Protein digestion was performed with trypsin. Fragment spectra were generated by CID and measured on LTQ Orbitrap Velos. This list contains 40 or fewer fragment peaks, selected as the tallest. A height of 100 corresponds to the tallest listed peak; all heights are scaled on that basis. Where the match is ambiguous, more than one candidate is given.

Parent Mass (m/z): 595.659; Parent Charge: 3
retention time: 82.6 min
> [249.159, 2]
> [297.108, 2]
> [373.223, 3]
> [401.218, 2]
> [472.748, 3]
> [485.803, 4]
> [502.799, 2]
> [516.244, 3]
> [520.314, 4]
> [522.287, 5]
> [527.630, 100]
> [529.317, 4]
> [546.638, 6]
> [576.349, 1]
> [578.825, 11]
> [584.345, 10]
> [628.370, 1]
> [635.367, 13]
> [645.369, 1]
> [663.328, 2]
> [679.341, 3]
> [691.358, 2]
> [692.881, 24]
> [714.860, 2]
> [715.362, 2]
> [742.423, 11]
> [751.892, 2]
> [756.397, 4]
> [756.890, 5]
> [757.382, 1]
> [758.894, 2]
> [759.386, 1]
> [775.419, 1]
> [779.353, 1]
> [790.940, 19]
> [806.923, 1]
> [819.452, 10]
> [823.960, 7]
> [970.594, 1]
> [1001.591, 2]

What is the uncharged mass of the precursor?
1783.955 Da, i.e. (m/z − 1.00728) × 3.

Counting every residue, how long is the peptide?
It contains 17 residues.

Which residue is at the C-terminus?
R = arginine.

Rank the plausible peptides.
#1 FGPVDILVNNAGIDGKR (very high)

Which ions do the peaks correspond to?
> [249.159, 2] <?>
> [297.108, 2] <?>
> [373.223, 3] <a4>
> [401.218, 2] <b4>
> [472.748, 3] <y9^2>
> [485.803, 4] <?>
> [502.799, 2] <?>
> [516.244, 3] <b5>
> [520.314, 4] <?>
> [522.287, 5] <y10^2>
> [527.630, 100] <y15^3>
> [529.317, 4] <?>
> [546.638, 6] <y16^3>
> [576.349, 1] <?>
> [578.825, 11] <y11^2>
> [584.345, 10] <?>
> [628.370, 1] <?>
> [635.367, 13] <y12^2>
> [645.369, 1] <y6>
> [663.328, 2] <?>
> [679.341, 3] <?>
> [691.358, 2] <?>
> [692.881, 24] <y13^2>
> [714.860, 2] <?>
> [715.362, 2] <?>
> [742.423, 11] <?>
> [751.892, 2] <?>
> [756.397, 4] <?>
> [756.890, 5] <?>
> [757.382, 1] <?>
> [758.894, 2] <?>
> [759.386, 1] <?>
> [775.419, 1] <?>
> [779.353, 1] <?>
> [790.940, 19] <y15^2>
> [806.923, 1] <?>
> [819.452, 10] <y16^2>
> [823.960, 7] <?>
> [970.594, 1] <?>
> [1001.591, 2] <?>